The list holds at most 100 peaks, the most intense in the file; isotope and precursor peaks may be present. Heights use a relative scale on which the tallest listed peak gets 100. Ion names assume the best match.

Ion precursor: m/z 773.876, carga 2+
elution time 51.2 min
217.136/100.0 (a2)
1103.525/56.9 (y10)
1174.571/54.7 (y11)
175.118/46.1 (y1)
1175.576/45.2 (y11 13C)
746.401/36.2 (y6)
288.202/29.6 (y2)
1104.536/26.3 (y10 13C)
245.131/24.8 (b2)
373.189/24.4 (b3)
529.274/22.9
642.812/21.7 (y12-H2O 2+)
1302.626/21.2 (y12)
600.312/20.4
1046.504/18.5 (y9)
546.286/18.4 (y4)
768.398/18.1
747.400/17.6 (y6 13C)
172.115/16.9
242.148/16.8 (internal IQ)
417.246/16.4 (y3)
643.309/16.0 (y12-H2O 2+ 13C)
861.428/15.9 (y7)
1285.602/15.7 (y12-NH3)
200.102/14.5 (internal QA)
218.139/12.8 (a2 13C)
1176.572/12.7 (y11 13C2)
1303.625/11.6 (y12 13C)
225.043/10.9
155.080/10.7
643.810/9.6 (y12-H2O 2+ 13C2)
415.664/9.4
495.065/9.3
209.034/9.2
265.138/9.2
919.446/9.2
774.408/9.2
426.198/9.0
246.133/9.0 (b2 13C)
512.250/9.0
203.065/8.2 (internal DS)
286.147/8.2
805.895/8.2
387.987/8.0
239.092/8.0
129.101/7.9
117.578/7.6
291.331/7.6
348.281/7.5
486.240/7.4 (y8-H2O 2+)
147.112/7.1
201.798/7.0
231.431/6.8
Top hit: MIQAGGQDSIEELR, very high
Modified residues: none
Chemical formula: C63H107N19O24S
Share of listed intensity explained: 73%
Bond coverage: 10 of 13
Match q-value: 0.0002
From protein: Trigger factor (tig, A0A0K2G6S9)
Location: 407-420
Taxon: Nitrospira moscoviensis
Order not shown by the fragments: M1-I2, G6-Q7, S9-I10

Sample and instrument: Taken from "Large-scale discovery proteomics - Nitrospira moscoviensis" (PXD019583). The analysed material came from Nitrospira moscoviensis. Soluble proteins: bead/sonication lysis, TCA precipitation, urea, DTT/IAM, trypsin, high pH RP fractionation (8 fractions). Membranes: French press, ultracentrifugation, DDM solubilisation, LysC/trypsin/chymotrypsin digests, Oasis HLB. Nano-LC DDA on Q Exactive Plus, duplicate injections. Conditions of this sample: run type: fraction series; strain: M-1; genome: NZ_CP011801.1; material: cells; medium: NOB mineral salts medium with nitrite; setting: membrane bioreactor, steady state; extract: soluble protein fraction, high pH reversed-phase fractionated; fraction: high pH fraction 2. The proteins had been digested by trypsin.